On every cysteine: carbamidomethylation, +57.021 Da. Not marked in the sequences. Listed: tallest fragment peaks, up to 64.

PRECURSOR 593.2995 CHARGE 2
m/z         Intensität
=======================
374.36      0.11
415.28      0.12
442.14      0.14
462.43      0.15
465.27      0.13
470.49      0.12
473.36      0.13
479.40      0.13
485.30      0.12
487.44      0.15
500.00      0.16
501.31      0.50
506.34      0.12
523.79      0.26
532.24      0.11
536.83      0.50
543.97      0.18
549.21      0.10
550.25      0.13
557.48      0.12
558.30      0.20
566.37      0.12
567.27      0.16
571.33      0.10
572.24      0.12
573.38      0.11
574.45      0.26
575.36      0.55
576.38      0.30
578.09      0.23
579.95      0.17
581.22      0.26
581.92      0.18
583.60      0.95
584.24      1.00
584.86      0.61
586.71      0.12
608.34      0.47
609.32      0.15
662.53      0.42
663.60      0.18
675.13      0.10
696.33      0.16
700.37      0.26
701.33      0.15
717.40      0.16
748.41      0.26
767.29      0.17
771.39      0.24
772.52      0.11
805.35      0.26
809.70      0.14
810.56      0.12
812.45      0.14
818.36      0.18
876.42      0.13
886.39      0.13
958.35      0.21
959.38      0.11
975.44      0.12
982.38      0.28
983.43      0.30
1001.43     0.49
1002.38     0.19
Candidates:
1. AIDDYPHAVGK (0.99)
Modified residues: none; Elemental formula: C53H80N14O17; Precursor error: +1.6 ppm; Bonds covered: 6 of 10; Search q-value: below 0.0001; Measured neutral mass: 1184.584 Da
Annotation: 584.24 (precursor-H2O++), 501.31 (y9++), 1001.43 (y9+), 608.34 (y6+), 983.43 (y9-H2O+), 982.38 (b9+), 771.39 (y7+), 1002.38 (y9+ M+1), 609.32 (y6+ M+1), 886.39 (y8+), 415.28 (b4+), 374.36 (y4+), 772.52 (y7+ M+1)

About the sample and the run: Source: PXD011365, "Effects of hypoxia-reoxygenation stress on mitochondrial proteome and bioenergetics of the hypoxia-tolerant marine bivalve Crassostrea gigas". The specimen is from Magallana gigas. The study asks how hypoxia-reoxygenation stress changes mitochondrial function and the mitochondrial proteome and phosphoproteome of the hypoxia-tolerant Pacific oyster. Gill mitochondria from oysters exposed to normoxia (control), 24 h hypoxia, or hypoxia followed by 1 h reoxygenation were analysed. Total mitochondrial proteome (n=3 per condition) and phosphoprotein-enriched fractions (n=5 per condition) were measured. Sample conditions: material: gill mitochondria; extract: phosphoprotein-enriched mitochondrial proteins. Enzyme: trypsin. Fragment masses are of low resolution, good to about 0.5 m/z.